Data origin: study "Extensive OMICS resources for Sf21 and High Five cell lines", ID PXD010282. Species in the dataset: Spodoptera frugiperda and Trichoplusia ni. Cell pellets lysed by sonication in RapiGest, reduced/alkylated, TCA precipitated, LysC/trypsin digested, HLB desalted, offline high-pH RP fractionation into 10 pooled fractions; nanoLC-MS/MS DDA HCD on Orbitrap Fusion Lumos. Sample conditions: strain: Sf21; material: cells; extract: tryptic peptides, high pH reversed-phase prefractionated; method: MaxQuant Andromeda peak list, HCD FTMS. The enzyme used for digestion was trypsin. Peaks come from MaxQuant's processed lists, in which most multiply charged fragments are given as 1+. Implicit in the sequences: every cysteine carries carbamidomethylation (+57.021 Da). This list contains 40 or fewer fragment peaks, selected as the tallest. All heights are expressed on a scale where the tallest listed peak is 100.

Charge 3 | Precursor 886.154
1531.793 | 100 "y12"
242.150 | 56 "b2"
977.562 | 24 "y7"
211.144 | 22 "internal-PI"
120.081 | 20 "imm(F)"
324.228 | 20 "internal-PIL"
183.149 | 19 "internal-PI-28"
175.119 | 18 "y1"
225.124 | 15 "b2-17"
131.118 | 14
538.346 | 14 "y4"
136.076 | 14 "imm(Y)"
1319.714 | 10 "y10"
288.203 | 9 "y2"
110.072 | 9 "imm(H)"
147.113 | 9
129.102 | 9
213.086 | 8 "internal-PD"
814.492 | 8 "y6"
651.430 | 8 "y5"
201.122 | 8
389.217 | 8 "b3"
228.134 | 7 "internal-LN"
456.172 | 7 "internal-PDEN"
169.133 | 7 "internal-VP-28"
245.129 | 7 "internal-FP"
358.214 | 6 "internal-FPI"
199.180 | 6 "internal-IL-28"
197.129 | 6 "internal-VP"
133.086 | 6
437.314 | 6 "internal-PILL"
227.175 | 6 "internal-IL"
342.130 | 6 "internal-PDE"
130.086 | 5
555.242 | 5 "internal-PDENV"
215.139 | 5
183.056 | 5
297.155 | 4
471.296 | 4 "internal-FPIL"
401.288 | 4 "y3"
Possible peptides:
1. IQFPILLNSVPDENVYYLHIIR [high]
PTMs: none
Chemical formula: C126H194N30O33
Monoisotopic mass: 2655.4425 Da
Backbone bonds with an ion: 11 of 21
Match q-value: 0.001
Precursor neutral mass: 2655.440 Da
Order not fixed by the main ion series: I1-Q2, P4-V10, P11-D12, E13-V15